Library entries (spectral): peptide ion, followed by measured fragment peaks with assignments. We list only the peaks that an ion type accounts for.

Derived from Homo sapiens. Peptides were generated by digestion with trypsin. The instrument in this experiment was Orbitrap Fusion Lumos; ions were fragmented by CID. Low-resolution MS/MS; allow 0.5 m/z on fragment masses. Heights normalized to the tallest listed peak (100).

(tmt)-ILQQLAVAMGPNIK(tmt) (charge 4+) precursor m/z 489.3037
Mz 350.81 Int 4 (y4++)
Mz 356.85 Int 13 (b4++)
Mz 376.28 Int 100 (y1)
Mz 377.31 Int 5 (y1 iso1)
Mz 379.45 Int 12 (y5++)
Mz 413.42 Int 45 (b5++)
Mz 444.69 Int 8 (y6++)
Mz 448.97 Int 43 (b6++)
Mz 480.24 Int 13 (y7++)
Mz 498.48 Int 11 (b7++)
Mz 530.01 Int 39 (y8++)
Mz 534.05 Int 15 (b8++)
Mz 565.26 Int 38 (y9++)
Mz 599.55 Int 8 (b9++)
Mz 622.04 Int 13 (y10++)
Mz 628.07 Int 6 (b10++)
Mz 712.42 Int 14 (b4)
Mz 713.37 Int 4 (b4 iso1)
Est. probability: 99%

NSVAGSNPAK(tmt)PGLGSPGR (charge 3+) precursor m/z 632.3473
Mz 301.18 Int 10 (b3)
Mz 372.17 Int 4 (b4)
Mz 473.22 Int 10 (y5)
Mz 549.24 Int 8 (y9++)
Mz 565.36 Int 15 (y16+++)
Mz 569.27 Int 22 (y6-NH3 or b10-H2O++)
Mz 578.38 Int 72 (b10++)
Mz 690.39 Int 7 (y12++)
Mz 711.91 Int 11 (b13++)
Mz 733.85 Int 5 (y13++)
Mz 740.40 Int 84 (y8)
Mz 741.33 Int 8 (y8 iso1)
Mz 762.54 Int 33 (y14++)
Mz 798.03 Int 100 (y15++)
Mz 847.46 Int 16 (y16++)
Est. probability: 99%

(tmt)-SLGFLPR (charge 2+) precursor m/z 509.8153
Mz 175.10 Int 9 (y1)
Mz 255.13 Int 27 (y2-NH3)
Mz 272.15 Int 10 (y2)
Mz 317.25 Int 10 (b1)
Mz 368.27 Int 5 (y3-NH3)
Mz 385.29 Int 5 (y3)
Mz 402.31 Int 5 (a2)
Mz 430.30 Int 6 (b2)
Mz 500.93 Int 48 (prec-H2O++)
Mz 532.27 Int 5 (y4)
Mz 589.37 Int 19 (y5)
Mz 590.53 Int 4 (y5 iso1)
Mz 606.44 Int 10 (a4)
Mz 634.39 Int 46 (b4)
Mz 702.46 Int 24 (y6)
Mz 703.51 Int 5 (y6 iso1)
Mz 719.45 Int 10 (a5)
Mz 747.46 Int 100 (b5)
Mz 844.52 Int 5 (b6)
Est. probability: 99%